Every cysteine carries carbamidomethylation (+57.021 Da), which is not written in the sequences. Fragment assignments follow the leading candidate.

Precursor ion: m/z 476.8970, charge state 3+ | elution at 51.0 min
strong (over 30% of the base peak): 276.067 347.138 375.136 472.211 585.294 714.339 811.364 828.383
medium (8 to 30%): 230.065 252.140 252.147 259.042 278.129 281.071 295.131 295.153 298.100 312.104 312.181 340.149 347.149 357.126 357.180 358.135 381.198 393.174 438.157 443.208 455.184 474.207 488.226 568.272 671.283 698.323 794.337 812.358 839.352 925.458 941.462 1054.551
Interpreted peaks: 312.181 y2 | 472.211 y3 | 585.294 y4 | 714.339 y5 | 828.383 y6 | 941.462 y7 | 1054.551 y8 | 276.067 b2 | 375.136 b3 | 488.226 b4 | 295.153 y2-NH3 | 455.184 y3-NH3 | 568.272 y4-NH3 | 811.364 y6-NH3 | 357.126 b3-H2O | 698.323 b6-NH3 | 347.138 a3 | 298.100 int CH | 357.180 int INE
Sequence: CDVIINELCHR
Match confidence: 99%
Mods: only the fixed ones
Elemental formula: C58H97N19O19S2
Theoretical neutral mass: 1427.6650 Da
Intensity explained: 72%
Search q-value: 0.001
Species: Homo sapiens

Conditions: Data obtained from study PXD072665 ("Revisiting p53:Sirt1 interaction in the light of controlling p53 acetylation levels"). Species: Homo sapiens. Conditions of this sample: material: recombinant Sirt1; treatment: DSBU cross-linking; extract: AspN and trypsin digest. Proteolysis: trypsin.